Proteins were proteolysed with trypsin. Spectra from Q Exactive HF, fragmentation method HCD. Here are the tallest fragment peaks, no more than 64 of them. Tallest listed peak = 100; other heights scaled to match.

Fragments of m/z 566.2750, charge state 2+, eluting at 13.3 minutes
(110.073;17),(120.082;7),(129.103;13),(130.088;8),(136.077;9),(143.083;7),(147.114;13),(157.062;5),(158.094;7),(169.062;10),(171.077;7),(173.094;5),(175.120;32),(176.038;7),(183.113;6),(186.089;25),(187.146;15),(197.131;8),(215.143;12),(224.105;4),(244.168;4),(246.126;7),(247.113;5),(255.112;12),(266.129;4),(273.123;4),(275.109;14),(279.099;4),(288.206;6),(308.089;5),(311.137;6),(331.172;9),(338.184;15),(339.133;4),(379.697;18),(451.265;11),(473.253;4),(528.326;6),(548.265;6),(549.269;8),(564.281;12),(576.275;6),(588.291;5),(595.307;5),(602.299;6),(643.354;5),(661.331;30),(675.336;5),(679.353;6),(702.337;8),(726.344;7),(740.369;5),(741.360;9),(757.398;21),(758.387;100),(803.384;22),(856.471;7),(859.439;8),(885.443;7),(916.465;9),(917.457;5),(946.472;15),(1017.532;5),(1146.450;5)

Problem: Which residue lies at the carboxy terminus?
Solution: That is arginine (R).

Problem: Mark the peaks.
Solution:
175.120  y1
564.281  y4
661.331  y5
331.172  y5^2
758.387  y6
379.697  y6^2
859.439  y7
946.472  y8
186.089  b2
273.123  b3
740.369  y6-H2O
741.360  y6-NH3
169.062  b2-NH3
255.112  b3-H2O
158.094  a2
136.077  Imm-Y

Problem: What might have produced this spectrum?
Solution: ANSTPPPYER
Confidence in the match: 99%